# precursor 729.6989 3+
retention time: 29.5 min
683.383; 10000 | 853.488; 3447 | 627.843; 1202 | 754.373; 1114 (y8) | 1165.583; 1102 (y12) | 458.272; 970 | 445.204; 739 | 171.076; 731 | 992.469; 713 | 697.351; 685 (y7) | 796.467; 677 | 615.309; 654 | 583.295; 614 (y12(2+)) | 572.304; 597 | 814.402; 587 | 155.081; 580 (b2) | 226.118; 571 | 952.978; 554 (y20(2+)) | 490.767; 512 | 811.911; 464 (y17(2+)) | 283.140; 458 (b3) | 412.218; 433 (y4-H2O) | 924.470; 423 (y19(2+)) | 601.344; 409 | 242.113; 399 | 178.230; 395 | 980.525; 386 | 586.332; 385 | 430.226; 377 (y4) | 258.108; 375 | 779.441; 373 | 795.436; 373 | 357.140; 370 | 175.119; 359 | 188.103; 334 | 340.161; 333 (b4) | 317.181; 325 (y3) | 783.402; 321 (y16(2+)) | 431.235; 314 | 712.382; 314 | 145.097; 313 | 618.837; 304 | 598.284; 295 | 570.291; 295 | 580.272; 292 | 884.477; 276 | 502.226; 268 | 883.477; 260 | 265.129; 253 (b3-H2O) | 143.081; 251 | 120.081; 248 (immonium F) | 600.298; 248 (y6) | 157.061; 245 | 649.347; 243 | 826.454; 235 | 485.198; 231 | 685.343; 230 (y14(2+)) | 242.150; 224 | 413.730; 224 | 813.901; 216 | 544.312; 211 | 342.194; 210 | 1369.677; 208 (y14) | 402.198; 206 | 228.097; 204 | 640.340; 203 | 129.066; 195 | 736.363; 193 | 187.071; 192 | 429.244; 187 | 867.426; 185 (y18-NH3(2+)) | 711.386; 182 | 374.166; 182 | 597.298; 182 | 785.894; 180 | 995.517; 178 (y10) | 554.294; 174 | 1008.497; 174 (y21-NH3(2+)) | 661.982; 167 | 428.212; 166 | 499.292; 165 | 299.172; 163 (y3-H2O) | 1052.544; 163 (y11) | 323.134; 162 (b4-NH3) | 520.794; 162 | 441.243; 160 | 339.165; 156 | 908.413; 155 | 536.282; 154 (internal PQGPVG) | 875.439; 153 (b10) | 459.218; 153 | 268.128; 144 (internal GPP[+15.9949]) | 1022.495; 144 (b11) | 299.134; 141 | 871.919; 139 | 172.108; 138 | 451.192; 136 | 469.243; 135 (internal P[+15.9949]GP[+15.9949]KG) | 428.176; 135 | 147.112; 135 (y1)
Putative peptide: GPQGPQGPVGFP[+15.9949]GP[+15.9949]KGPP[+15.9949]GP[+15.9949]P[+15.9949]GK - likely
Neutral mass: 2186.075 Da

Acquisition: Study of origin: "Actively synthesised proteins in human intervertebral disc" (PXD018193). Species sampled: Homo sapiens. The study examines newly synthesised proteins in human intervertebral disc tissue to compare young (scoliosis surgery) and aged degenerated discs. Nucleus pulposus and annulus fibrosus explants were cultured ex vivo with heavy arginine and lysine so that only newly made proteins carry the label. Recorded for this sample: material: annulus fibrosus; treatment: ex vivo explant culture with heavy arginine and lysine in hypoxia (1% oxygen); time: 7 days; medium: arginine- and lysine-free alpha-MEM with 10% dialysed FBS, Arg6 and Lys4. Peptides were produced with trypsin as the protease. Acquired on Orbitrap Fusion Lumos with HCD.